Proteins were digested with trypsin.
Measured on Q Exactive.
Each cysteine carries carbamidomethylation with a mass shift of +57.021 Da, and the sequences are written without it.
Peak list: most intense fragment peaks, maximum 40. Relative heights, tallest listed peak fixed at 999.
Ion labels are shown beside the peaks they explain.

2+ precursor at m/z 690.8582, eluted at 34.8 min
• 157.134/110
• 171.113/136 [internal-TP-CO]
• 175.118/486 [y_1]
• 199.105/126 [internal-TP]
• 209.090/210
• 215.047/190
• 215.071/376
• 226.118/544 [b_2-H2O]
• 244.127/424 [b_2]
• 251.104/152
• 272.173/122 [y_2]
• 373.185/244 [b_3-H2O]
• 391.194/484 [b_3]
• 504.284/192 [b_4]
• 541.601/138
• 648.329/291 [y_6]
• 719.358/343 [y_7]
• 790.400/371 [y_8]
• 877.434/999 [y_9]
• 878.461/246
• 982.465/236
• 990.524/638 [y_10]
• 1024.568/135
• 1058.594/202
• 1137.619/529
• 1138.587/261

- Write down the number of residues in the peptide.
  Residue count: 13.

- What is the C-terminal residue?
  Residue: arginine (R).

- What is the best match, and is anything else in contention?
  DKFLSAATSSTPR
Reliability: 0.99

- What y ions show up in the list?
  y1, y2, y6, y7, y8, y9 and y10.